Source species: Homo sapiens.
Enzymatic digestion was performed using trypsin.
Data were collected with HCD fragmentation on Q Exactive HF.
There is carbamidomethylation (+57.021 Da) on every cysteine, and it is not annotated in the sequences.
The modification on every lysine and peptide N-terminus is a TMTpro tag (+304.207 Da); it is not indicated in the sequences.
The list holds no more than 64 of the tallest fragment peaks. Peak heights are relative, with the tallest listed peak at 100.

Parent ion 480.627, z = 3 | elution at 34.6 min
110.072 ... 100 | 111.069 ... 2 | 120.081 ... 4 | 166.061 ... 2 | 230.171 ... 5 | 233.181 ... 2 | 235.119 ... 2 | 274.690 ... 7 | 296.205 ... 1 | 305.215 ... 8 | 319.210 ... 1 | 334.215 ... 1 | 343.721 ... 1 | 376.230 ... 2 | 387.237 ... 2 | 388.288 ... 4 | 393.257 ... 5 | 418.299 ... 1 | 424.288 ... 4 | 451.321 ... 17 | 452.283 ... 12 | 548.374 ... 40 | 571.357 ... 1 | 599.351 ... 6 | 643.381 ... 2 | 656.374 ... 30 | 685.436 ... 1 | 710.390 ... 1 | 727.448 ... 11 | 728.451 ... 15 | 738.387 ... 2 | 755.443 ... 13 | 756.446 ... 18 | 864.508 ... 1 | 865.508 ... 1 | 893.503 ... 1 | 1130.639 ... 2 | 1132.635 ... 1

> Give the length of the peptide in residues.
It contains 7 residues.

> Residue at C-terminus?
Lysine [K].

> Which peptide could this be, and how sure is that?
- FFGVHPK [99%]

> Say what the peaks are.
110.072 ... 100 [imm. H] | 111.069 ... 2 [?] | 120.081 ... 4 [imm. F] | 166.061 ... 2 [?] | 230.171 ... 5 [?] | 233.181 ... 2 [?] | 235.119 ... 2 [int HP] | 274.690 ... 7 [y2(2+)] | 296.205 ... 1 [?] | 305.215 ... 8 [intact tag] | 319.210 ... 1 [?] | 334.215 ... 1 [?] | 343.721 ... 1 [?] | 376.230 ... 2 [?] | 387.237 ... 2 [?] | 388.288 ... 4 [?] | 393.257 ... 5 [?] | 418.299 ... 1 [?] | 424.288 ... 4 [a1] | 451.321 ... 17 [y1] | 452.283 ... 12 [b1] | 548.374 ... 40 [y2] | 571.357 ... 1 [a2] | 599.351 ... 6 [b2] | 643.381 ... 2 [?] | 656.374 ... 30 [b3] | 685.436 ... 1 [y3] | 710.390 ... 1 [?] | 727.448 ... 11 [a4] | 728.451 ... 15 [?] | 738.387 ... 2 [?] | 755.443 ... 13 [b4] | 756.446 ... 18 [?] | 864.508 ... 1 [?] | 865.508 ... 1 [?] | 893.503 ... 1 [?] | 1130.639 ... 2 [?] | 1132.635 ... 1 [?]

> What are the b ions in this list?
b1, b2, b3 and b4.